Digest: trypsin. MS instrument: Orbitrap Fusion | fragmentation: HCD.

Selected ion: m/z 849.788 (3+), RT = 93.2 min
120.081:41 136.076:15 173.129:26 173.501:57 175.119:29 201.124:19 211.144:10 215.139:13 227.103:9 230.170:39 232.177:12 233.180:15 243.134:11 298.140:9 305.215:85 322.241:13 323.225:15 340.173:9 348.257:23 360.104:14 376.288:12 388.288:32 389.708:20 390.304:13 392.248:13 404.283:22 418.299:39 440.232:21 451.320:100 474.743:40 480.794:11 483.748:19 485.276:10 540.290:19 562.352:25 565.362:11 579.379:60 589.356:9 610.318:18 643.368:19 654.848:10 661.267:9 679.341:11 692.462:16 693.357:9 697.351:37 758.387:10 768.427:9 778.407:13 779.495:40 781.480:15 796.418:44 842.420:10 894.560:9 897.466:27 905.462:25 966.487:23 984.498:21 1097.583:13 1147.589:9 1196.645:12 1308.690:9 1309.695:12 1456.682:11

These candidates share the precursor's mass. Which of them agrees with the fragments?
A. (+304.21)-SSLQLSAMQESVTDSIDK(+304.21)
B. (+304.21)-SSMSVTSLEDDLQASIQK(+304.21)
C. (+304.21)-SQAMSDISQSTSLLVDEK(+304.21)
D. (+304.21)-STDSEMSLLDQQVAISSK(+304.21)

Select B ((+304.21)-SSMSVTSLEDDLQASIQK(+304.21)). Matched b and y ions per candidate: 2 for A, 12 for B, 2 for C and 2 for D.

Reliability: very high, 99%
Fragment matches: y1 (451.320), whole tag (305.215), y2 (579.379), b5 (796.418), y4 (779.495), b4 (697.351), b6 (897.466), y2-NH3 (562.352), b7-H2O (966.487), b7 (984.498), b3 (610.318), y3 (692.462), internal-EDD (360.104), b5-H2O (778.407), b1 (392.248), b8 (1097.583), b4-H2O (679.341), b11 (1456.682), y6-H2O++ (480.794), a5 (768.427)